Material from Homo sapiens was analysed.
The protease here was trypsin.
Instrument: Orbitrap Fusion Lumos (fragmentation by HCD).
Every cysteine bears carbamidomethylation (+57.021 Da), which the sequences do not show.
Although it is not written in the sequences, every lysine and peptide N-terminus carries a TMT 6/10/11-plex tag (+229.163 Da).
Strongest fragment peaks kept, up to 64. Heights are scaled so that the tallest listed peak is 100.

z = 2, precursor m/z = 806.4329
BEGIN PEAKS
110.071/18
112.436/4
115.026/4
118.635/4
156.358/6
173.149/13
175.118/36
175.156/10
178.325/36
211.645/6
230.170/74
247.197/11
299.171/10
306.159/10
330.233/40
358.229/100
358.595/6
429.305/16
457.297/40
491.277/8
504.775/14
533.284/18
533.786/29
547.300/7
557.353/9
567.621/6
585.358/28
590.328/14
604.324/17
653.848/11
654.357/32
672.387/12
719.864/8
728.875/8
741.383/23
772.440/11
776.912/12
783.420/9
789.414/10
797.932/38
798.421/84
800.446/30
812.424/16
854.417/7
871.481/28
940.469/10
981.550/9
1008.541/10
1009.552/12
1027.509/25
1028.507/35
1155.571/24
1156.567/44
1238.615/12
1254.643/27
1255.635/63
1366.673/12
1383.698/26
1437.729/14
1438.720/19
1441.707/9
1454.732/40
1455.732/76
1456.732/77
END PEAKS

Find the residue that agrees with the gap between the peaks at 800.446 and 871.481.
The difference is 71.035, which corresponds to alanine (A), residue mass 71.037.

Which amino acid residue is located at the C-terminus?
R = arginine.

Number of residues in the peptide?
A total of 12 residues.

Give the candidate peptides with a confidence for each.
QVQSQAHGLQMR
Reliability: 99%

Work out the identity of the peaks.
175.118 y1+, 306.159 y2+, 547.300 y4+, 604.324 y5+, 741.383 y6+, 812.424 y7+, 940.469 y8+, 1027.509 y9+, 1155.571 y10+, 1254.643 y11+, 358.229 b1+, 457.297 b2+, 585.358 b3+, 672.387 b4+, 800.446 b5+, 871.481 b6+, 1008.541 b7+, 504.775 b7++, 533.284 b8++, 1437.729 b11+, 783.420 b5-NH3+, 330.233 a1+, 429.305 a2+, 557.353 a3+, 299.171 int GLQ, 110.071 imm(H), 230.170 tag ion, 1009.552 b7+ isotope, 1438.720 b11+ isotope

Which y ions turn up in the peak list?
y1, y2, y4, y5, y6, y7, y8, y9, y10 and y11.